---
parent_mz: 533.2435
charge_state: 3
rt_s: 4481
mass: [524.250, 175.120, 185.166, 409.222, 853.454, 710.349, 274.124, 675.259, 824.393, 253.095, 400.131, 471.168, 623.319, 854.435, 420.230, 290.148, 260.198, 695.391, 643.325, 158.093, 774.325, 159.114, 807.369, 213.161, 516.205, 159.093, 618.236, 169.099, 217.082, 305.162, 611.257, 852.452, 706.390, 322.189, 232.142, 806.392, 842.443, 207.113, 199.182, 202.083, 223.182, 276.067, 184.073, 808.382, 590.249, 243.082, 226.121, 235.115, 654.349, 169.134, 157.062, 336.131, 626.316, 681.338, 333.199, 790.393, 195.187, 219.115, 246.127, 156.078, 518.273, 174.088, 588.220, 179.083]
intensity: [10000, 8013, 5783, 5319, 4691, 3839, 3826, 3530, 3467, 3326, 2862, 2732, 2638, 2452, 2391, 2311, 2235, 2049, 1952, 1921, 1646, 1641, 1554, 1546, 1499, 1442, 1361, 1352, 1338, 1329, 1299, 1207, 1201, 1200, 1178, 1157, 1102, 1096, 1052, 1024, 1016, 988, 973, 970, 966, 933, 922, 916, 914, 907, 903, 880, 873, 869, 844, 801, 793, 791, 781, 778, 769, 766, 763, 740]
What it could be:
1) DHM(ox)AFGVNSVDSFR (confidence 0.98)
PTMs: oxidation on M3
Molecular formula: C68H100N20O23S
Precursor mass error: +6.0 ppm
Intensity explained: 49%
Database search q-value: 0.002
Termini: one end was not made by the enzyme
Order not shown by the fragments: D1-H2
Ion assignments: 158.093 (y1-NH3+), 174.088 (int. NS-CO), 175.120 (y1+), 184.073 (int. NS-H2O), 202.083 (int. NS), 219.115 (int. AF), 253.095 (b2+), 305.162 (y2-NH3+), 322.189 (y2+), 336.131 (b3-CH4SO+), 400.131 (b3+), 409.222 (y3+), 471.168 (b4+), 524.250 (y4+), 611.257 (b6-CH4SO+), 618.236 (b5+), 623.319 (y5+), 675.259 (b6+), 710.349 (y6+), 774.325 (b7+), 807.369 (y7-NH3+), 824.393 (y7+)

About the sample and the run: Derived from Bombyx mori. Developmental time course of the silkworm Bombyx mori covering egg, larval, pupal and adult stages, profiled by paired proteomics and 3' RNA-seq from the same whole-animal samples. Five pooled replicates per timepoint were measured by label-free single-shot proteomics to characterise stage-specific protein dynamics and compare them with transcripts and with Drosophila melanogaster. Recorded for this sample: material: whole animal; time: egg, freshly laid (white); stage: egg. Digested with trypsin. Instrument: Orbitrap Exploris 480, HCD.